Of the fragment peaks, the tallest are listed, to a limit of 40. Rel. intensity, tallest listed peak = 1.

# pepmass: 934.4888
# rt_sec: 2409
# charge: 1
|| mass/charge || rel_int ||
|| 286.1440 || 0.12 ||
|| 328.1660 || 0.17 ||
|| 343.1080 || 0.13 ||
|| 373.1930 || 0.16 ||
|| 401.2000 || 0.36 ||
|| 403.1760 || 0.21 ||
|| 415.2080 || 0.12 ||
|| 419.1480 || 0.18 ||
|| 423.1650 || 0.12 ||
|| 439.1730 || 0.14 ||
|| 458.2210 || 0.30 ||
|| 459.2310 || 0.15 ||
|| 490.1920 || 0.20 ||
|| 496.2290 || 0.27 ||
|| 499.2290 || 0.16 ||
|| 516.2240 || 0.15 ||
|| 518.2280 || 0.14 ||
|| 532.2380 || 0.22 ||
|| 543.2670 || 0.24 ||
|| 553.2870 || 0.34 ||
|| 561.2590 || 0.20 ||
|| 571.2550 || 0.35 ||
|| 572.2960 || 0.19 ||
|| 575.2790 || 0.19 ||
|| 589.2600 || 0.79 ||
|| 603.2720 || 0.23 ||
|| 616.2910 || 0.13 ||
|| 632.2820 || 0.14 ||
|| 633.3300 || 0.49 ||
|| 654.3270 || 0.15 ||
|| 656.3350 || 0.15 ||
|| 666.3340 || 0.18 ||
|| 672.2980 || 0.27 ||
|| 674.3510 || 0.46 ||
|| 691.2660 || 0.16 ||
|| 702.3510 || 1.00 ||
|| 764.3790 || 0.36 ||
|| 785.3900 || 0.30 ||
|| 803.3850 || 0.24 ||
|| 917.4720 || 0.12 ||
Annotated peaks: 633.3300 y6, 764.3790 y7 +M, 589.2600 b6, 702.3510 b7 +I, 803.3850 b8 +T, 571.2550 b6-H2O, 785.3900 b8-H2O, 561.2590 a6, 674.3510 a7, 917.4720 parent-NH3, 401.2000 internal-TGEI
Peptide: VAMTGEITL
Match probability: 99%
PTMs: none; Precursor mass error: -2.8 ppm; Explained intensity: 47%; Backbone bonds with an ion: 5 of 8; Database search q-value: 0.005; Species: Homo sapiens; Observed mass: 933.482 Da

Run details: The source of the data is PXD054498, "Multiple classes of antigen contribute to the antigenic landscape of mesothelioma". Derived from Homo sapiens. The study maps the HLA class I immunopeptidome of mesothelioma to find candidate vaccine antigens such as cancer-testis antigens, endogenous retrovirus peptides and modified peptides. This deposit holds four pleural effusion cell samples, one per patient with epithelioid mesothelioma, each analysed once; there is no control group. The analysis was done without digesting the sample with a protease. Instrument = Bruker Daltonics timsTOF series.